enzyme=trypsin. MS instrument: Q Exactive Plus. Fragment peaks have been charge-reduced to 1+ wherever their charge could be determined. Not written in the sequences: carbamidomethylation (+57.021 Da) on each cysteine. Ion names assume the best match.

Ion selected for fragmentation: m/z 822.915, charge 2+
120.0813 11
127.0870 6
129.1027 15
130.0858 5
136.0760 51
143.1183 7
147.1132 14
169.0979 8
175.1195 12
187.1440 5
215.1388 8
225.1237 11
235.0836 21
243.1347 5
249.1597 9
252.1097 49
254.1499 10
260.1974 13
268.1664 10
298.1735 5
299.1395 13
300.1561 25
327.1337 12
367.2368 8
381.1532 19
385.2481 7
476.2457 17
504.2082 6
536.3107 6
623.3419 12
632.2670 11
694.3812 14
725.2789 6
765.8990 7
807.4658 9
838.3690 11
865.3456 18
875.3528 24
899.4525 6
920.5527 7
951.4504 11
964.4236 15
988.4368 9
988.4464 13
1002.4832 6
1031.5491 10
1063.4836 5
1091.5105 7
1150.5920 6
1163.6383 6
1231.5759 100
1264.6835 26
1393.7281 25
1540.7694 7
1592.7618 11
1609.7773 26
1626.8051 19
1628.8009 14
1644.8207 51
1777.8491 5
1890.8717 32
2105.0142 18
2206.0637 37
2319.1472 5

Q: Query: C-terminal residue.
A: Lysine, symbol K.

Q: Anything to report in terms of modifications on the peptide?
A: None to report.

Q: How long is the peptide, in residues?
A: 14 residues in total.

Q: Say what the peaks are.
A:
147.1132: y1 +K
260.1974: y2 +L
536.3107: y4 +FE
623.3419: y5 +S
694.3812: y6 +A
807.4658: y7 +L
920.5527: y8 +L
1163.6383: y10 +NE
1264.6835: y11 +T
1393.7281: y12 +E
765.8990: y13^2+ +H
252.1097: b2 +NH
381.1532: b3 +E
725.2789: b6 +TNE
838.3690: b7 +L
951.4504: b8 +L
129.1027: y1-H2O
130.0858: y1-NH3
235.0836: b2-NH3
1091.5105: b10-H2O
1644.8207: precursor
385.2481: internal LLAS
120.0813: imm(F)

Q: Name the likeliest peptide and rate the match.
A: NHETNELLASFELK - 99%